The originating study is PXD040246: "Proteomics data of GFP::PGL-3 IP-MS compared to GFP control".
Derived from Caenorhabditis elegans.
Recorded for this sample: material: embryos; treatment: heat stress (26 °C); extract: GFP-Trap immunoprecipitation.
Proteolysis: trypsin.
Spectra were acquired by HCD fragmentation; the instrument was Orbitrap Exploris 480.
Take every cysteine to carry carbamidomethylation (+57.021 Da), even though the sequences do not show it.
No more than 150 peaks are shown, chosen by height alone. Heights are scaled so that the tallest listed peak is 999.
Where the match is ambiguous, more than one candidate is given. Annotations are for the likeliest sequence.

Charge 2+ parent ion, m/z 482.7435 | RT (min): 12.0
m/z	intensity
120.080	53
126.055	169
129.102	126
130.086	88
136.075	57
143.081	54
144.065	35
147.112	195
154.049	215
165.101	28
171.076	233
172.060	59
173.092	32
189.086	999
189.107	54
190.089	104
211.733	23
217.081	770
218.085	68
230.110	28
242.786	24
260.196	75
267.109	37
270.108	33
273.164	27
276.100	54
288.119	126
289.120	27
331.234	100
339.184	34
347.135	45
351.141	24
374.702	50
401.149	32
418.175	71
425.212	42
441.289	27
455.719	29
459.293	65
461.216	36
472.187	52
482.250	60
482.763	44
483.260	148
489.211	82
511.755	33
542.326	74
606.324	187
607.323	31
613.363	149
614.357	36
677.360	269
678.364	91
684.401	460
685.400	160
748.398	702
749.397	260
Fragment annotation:
  147.112 y1
  260.196 y2
  331.234 y3
  459.293 y4
  606.324 y5
  677.360 y6
  339.184 y6++
  748.398 y7
  374.702 y7++
  217.081 b2
  288.119 b3
  129.102 y1-H2O
  130.086 y1-NH3
  542.326 y5-CH4SO
  613.363 y6-CH4SO
  684.401 y7-CH4SO
  270.108 b3-H2O
  189.086 a2
  143.081 internal AA
  276.100 internal M[Oxidation]Q
  347.135 internal AM[Oxidation]Q
  418.175 internal AAM[Oxidation]Q
  190.089 a2 isotope
  218.085 b2 isotope
  289.120 b3 isotope
  607.323 y5 isotope
  678.364 y6 isotope
  685.400 y7-CH4SO isotope
  749.397 y7 isotope
Top candidate: SEAAM[Oxidation]QALK, probability 99%
Molecular formula: C39H69N11O15S
Calculated monoisotopic mass: 963.4695 Da
Precursor mass error: +3.0 ppm
Matched intensity: 76%
Backbone bonds with an ion: 7 of 8
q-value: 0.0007
Organism: Caenorhabditis elegans